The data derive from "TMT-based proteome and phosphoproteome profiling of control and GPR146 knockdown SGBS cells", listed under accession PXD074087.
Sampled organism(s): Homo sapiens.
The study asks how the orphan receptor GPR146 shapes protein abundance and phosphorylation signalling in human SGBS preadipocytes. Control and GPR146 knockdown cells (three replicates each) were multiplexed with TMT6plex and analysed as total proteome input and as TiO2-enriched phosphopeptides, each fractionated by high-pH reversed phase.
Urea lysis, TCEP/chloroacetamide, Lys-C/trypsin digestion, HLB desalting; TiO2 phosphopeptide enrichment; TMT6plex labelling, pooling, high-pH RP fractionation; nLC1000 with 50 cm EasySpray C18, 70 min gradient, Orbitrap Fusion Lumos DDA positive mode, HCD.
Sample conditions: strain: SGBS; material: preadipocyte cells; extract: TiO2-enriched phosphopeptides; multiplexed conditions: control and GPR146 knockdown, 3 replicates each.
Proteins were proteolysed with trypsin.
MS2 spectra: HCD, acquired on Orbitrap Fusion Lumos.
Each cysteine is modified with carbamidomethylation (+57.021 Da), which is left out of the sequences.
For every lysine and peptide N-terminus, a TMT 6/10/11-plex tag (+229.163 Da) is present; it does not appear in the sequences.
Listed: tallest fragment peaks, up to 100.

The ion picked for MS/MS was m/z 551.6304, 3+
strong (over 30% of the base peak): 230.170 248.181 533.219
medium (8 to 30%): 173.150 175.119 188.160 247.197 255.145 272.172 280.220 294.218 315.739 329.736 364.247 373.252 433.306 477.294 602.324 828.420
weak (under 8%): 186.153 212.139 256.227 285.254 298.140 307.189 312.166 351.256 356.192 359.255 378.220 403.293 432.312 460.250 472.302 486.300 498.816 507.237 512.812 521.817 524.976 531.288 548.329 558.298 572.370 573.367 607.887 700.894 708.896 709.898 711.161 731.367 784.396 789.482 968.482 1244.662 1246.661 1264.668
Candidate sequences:
#1 KAS[+79.9663]PEAASTPR, 0.99
PTMs: phosphorylation on S3
Precursor mass error: -0.4 ppm
Explained intensity: 47%
Protein: Protein PML (PML, P29590)
Position in protein: 401-411
Measured neutral mass: 1651.869 Da
Fragment assignments:
230.170,whole tag
364.247,b3-H3PO4++
255.145,y2-NH3+
828.420,y8+
272.172,y2+
175.119,y1+
602.324,y6+
477.294,b5-H3PO4++
329.736,b2++
294.218,b1++
512.812,b6-H3PO4++
298.140,int PEA
548.329,b7-H3PO4++
968.482,y10-H3PO4+
731.367,y7+
531.288,y5+
460.250,y4+
356.192,y3-NH3+